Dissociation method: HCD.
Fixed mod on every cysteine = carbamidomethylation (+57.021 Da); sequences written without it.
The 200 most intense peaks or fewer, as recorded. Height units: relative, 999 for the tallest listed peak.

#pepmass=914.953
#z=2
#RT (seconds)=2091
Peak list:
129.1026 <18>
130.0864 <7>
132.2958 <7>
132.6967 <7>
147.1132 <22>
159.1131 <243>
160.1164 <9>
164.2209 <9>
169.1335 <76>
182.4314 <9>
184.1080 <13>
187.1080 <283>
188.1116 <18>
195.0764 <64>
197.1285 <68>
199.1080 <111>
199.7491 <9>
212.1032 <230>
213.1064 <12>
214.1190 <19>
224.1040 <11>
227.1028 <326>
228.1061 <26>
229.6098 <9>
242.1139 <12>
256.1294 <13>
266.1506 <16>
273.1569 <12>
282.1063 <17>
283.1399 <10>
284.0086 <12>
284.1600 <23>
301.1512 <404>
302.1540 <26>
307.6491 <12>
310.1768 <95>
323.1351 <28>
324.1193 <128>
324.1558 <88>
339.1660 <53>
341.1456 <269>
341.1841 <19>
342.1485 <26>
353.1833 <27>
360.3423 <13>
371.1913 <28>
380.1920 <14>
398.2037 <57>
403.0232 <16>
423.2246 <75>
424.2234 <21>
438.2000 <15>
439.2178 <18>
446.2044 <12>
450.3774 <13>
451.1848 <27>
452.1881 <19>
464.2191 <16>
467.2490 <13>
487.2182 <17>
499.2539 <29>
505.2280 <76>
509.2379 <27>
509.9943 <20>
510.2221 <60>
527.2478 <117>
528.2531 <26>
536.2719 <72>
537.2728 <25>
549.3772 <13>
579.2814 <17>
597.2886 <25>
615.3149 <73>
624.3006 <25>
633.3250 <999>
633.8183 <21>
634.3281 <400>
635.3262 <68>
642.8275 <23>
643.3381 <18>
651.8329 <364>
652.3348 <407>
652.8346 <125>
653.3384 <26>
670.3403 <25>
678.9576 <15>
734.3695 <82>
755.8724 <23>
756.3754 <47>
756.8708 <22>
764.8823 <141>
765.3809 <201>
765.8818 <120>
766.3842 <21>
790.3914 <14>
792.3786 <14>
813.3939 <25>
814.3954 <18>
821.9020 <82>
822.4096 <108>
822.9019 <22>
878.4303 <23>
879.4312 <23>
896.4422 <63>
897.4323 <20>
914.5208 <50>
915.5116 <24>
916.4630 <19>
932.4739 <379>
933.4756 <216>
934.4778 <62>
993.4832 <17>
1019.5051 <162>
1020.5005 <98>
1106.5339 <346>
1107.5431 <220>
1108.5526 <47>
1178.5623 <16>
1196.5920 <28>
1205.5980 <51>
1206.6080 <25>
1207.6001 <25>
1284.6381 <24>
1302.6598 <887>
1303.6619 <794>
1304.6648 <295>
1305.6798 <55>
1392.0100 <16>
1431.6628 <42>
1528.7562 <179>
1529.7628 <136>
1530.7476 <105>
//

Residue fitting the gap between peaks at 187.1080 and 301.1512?
They sit 114.0432 apart, and that matches asparagine (N) (residue mass 114.0429).

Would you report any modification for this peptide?
No, there is none to report.

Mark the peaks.
129.10	y1-H2O
130.09	y1-NH3
147.11	y1
159.11	a2
160.12	a2 iso1
169.13	int. PV-CO
184.11	int. NP-CO
187.11	b2
188.11	b2 iso1
197.13	int. PV
199.11	int. PT
212.10	int. NP
213.11	int. NP iso1
214.12	int. VN
227.10	int. PE
228.11	int. PE iso1
266.15	int. PVS-H2O
273.16	a3
283.14	b3-H2O
284.16	int. PVS
301.15	b3
302.15	b3 iso1
310.18	y2
323.14	int. NPE-H2O
324.16	int. PEP
341.15	int. NPE
342.15	int. NPE iso1
371.19	int. PVSS
380.19	b4-H2O
398.20	b4
423.22	int. PEPV
438.20	int. NPEP
439.22	y3
487.22	int. PPEY
499.25	a5
509.24	b5-H2O
510.22	b5-NH3
527.25	b5
528.25	b5 iso1
536.27	y4
537.27	y4 iso1
597.29	int. PEPVSS
615.31	y5-H2O
624.30	b6
633.33	y5
634.33	y5 iso1
635.33	y5 iso2
642.83	y12-H2O++
651.83	y12++
652.33	y12++ iso1
652.83	y12++ iso2
653.34	y12++ iso3
734.37	y6
755.87	y14-H2O++
756.38	y14-NH3++
756.87	y14-NH3++ iso1
764.88	y14++
765.38	y14++ iso1
765.88	y14++ iso2
766.38	y14++ iso3
813.39	y15-NH3++
821.90	y15++
822.41	y15++ iso1
897.43	b9
932.47	y8
933.48	y8 iso1
934.48	y8 iso2
1019.51	y9
1020.50	y9 iso1
1106.53	y10
1107.54	y10 iso1
1108.55	y10 iso2
1178.56	b12-H2O
1196.59	b12
1205.60	y11
1206.61	y11 iso1
1284.64	y12-H2O
1302.66	y12
1303.66	y12 iso1
1304.66	y12 iso2
1528.76	y14
1529.76	y14 iso1

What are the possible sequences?
SVNPEPVSSPTTPPEYK
Match confidence: 0.99

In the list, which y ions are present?
y1, y2, y3, y4, y5, y6, y8, y9, y10, y11, y12, y14 and y15.

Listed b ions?
b2, b3, b4, b5, b6, b9 and b12.

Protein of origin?
Cerebellar degeneration-related protein 2 (CDR2, Q01850), residues 407 to 423.

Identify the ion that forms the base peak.
m/z 633.3250 is y5: the last 5 residues (PPEYK), charge 1+.